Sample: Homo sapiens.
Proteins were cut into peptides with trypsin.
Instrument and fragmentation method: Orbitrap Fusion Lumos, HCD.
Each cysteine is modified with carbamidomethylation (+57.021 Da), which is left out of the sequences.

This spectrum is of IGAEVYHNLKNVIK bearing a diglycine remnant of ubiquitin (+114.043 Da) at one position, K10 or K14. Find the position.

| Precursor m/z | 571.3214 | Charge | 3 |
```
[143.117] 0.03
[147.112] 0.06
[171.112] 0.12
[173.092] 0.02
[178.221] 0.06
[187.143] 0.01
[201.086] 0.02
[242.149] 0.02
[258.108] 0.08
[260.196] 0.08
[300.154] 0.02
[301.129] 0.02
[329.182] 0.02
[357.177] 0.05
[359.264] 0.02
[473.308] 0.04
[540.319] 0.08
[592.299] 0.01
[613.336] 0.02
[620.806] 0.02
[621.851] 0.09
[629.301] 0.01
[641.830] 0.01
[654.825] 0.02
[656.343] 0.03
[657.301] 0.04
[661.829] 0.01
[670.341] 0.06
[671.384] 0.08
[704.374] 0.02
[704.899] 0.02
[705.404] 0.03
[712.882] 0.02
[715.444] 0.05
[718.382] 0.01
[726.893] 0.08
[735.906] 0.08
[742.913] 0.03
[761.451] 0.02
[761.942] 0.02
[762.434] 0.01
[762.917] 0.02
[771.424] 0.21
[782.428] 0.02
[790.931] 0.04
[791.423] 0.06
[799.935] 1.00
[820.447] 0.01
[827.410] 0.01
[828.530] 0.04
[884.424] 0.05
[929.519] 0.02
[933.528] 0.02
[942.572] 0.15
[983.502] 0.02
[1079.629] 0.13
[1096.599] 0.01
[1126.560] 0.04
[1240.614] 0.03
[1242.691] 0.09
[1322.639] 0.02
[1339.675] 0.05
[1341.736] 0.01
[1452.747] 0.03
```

Checked against y1 at 147.112, y2 at 260.196 and b12 at 1452.747: K10 fits, no fit for K14. IGAEVYHNLK(+114.04)NVIK, with K10 as the site.

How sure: 99%
Peak labels: y1 = 147.112, y2 = 260.196, y3 = 359.264, y4 = 473.308, y5 = 715.444, y6 = 828.530, y7 = 942.572, y8 = 1079.629, y8(2+) = 540.319, y9 = 1242.691, y9(2+) = 621.851, y10(2+) = 671.384, y11(2+) = 735.906, y12(2+) = 771.424, y13(2+) = 799.935, b2 = 171.112, b3 = 242.149, b8 = 884.424, b12 = 1452.747, y9-NH3(2+) = 613.336, y12-NH3(2+) = 762.917, y13-H2O(2+) = 790.931, y13-NH3(2+) = 791.423, a2 = 143.117, int AE-CO = 173.092, int AE = 201.086, int GAE = 258.108, int AEV = 300.154, int YH = 301.129, int GAEV = 357.177